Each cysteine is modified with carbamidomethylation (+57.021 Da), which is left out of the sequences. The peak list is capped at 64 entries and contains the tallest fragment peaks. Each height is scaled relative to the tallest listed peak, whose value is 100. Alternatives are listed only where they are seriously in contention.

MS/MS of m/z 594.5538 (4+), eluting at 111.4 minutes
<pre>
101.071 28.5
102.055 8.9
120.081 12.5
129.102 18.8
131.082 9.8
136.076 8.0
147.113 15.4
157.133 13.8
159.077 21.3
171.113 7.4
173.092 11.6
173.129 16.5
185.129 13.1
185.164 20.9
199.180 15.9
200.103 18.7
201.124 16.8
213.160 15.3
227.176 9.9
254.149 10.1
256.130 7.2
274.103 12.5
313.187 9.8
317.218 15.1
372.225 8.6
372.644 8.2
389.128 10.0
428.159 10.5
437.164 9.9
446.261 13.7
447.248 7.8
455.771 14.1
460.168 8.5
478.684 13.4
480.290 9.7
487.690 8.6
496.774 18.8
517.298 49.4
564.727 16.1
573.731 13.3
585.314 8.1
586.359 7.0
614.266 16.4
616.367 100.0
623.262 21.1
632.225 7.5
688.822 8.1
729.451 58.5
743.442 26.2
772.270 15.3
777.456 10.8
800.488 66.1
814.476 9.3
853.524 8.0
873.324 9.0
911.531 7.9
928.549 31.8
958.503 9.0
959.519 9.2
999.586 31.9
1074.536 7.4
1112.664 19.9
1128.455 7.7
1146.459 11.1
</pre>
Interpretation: TGDDAGDGTTTATVLAQAIVAEGLK, confident
Theoretical neutral mass: 2374.1864 Da
Precursor mass error: -0.1 ppm
Backbone bonds with an ion: 14 of 24
Precursor neutral mass: 2374.186 Da
Order not shown by the fragments: T1-G2, G6-V14, G23-L24
Peaks accounted for: 101.071 -> imm Q; 102.055 -> imm E; 129.102 -> y1-H2O; 131.082 -> a2; 147.113 -> y1; 157.133 -> internal-LA-CO; 159.077 -> b2; 171.113 -> internal-VA; 173.092 -> internal-TA; 173.129 -> internal-TV-CO; 185.129 -> internal-LA; 185.164 -> internal-VL-CO; 200.103 -> internal-AQ; 201.124 -> internal-TV; 213.160 -> internal-VL; 274.103 -> b3; 313.187 -> internal-LAQ; 317.218 -> y3; 389.128 -> b4; 446.261 -> y4; 455.771 -> y9-H2O++; 460.168 -> b5; 517.298 -> y5; 616.367 -> y6; 729.451 -> y7; 772.270 -> b9-H2O; 800.488 -> y8; 873.324 -> b10-H2O; 928.549 -> y9; 999.586 -> y10; 1112.664 -> y11; 1146.459 -> b13-H2O

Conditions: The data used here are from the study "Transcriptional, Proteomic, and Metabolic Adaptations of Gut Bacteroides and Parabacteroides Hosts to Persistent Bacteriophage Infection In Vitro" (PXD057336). For digestion, trypsin was used. Fragmentation by HCD; spectra measured on Orbitrap Exploris 480.